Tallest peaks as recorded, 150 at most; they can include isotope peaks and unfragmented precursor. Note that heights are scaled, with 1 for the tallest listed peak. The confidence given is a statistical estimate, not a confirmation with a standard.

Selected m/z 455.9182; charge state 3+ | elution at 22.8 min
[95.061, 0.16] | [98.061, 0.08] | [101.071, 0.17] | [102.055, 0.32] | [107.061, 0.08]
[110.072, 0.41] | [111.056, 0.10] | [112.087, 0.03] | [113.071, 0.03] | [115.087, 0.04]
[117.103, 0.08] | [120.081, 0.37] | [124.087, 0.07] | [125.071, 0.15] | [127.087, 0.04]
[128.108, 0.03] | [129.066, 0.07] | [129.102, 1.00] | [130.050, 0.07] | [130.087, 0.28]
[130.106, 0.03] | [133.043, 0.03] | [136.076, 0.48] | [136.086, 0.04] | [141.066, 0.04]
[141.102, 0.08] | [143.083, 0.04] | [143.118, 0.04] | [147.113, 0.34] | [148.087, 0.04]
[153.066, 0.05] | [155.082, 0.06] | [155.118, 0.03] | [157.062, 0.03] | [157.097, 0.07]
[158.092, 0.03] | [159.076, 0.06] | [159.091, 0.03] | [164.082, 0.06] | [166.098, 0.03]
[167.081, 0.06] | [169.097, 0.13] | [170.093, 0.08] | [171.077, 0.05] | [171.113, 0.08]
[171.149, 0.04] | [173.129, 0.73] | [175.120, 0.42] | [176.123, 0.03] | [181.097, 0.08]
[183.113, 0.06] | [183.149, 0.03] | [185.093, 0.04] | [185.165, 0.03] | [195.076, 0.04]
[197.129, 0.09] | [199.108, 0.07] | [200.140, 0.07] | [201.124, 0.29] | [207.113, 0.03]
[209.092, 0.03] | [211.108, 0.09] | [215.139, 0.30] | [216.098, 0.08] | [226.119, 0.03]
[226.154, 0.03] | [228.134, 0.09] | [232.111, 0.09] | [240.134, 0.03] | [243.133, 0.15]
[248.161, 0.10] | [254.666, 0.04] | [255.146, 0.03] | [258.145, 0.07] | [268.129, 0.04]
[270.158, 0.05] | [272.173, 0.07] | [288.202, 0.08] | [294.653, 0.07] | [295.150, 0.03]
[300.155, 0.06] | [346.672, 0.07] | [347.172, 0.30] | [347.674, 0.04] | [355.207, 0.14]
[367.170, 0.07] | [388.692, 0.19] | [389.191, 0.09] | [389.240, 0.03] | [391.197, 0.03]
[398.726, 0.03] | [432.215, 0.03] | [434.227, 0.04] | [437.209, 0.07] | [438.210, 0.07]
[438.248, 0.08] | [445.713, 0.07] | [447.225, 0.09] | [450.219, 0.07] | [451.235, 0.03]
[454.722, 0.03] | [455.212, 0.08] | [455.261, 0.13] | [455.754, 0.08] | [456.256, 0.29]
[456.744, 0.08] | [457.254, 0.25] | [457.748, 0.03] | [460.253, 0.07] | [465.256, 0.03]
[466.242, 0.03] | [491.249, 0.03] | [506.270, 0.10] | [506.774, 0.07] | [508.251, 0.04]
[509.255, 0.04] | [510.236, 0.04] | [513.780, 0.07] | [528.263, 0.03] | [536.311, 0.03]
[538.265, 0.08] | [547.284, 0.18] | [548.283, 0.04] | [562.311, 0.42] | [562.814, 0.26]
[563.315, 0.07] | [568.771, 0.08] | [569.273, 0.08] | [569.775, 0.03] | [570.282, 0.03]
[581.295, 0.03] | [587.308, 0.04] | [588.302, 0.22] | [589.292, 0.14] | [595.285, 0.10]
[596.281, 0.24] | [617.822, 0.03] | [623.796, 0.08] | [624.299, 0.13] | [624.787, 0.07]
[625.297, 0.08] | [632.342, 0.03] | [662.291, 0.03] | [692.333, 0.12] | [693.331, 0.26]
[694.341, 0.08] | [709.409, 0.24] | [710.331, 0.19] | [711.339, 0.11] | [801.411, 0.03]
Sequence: IEPPKNVPSQEK, very likely
Mods: none
Calculated mass: 1364.7300 Da
Share of listed intensity explained: 25%
Backbone bonds with an ion: 7 of 11
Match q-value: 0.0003
Residues whose order the peaks leave open: I1-E2, N6-V7, S9-E11
Ions assigned: Q immonium at 101.071; E immonium at 102.055; y1-H2O at 129.102; y1-NH3 at 130.087; y1-H2O+i at 130.106; y1 at 147.113; a2 at 215.139; b2 at 243.133; y2-H2O at 258.145; y5^2 at 294.653; b8^2 at 438.248; y8^2 at 465.256; y4 at 491.249; y9^2 at 513.780; y10^2 at 562.311; y10^2+i at 562.814; y10^2+2i at 563.315; y5 at 588.302; y11-H2O^2 at 617.822; y7 at 801.411

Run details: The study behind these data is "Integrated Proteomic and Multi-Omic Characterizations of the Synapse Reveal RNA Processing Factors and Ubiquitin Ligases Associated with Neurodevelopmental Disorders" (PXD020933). The study covers Homo sapiens and Mus musculus. PSD fractionation (sucrose/Triton/deoxycholate) or antibody immunoprecipitation from cortex lysate; SDS-PAGE, gel slices trypsin-digested, peptides extracted, stage-tip desalting; nanoLC (EASY-nLC1200) on Q Exactive Plus Orbitrap. The sample: strain: hiPSC-derived induced neurons; material: induced neurons; time: 3 weeks; extract: postsynaptic density fraction. Protease used: trypsin. Spectra were acquired by HCD fragmentation.